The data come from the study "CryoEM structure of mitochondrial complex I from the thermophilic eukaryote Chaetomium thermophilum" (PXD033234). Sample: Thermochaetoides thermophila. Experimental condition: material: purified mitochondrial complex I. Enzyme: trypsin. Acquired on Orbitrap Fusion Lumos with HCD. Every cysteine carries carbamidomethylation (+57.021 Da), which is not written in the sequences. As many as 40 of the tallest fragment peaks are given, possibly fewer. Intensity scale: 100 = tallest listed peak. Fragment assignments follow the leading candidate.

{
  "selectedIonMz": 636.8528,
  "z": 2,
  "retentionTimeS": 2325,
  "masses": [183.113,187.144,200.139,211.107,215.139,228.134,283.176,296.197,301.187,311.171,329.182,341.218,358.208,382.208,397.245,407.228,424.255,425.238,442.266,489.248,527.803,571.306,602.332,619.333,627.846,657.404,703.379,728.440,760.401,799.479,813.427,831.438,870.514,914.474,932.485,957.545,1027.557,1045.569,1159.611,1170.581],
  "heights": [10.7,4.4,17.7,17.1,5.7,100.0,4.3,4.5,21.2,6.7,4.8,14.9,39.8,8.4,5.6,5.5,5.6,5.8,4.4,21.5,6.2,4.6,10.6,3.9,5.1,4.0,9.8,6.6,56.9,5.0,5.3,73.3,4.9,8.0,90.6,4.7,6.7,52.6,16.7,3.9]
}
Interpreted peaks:
y3 +PGK 301.187
y4 +G 358.208
y5 +M 489.248
y6 +L 602.332
y7 +T 703.379
y8 +G 760.401
y9 +A 831.438
y10 +T 932.485
y11 +L 1045.569
y12 +N 1159.611
b2 +IN 228.134
b3 +L 341.218
b4 +T 442.266
y3-H2O 283.176
y9-H2O 813.427
y10-H2O 914.474
y11-H2O 1027.557
y12-H2O^2 571.306
b2-NH3 211.107
b4-H2O 424.255
b4-NH3 425.238
a2 200.139
p-H2O^2 627.846
internal LT-CO 187.144
internal LT 215.139
internal NLT-H2O 311.171
internal NLT 329.182
Top hit: INLTAGTLMGPGK
Probability correct: 0.99
Other possibilities: none close
Monoisotopic mass: 1271.6908 Da
Precursor error: +0.2 ppm
Matched intensity: 89%
Source protein: Adenylyl-sulfate kinase (CTHT_0059340, G0SEQ6)
Protein's organism: Chaetomium thermophilum
Precursor neutral mass: 1271.691 Da
Residues the ladder does not order: P11-K13
Another precursor seems to contribute: MSPSAAALLNAAR/2 at m/z 636.84, with y6 657.404, y7 728.440, y8 799.479, y9 870.514, y10 957.545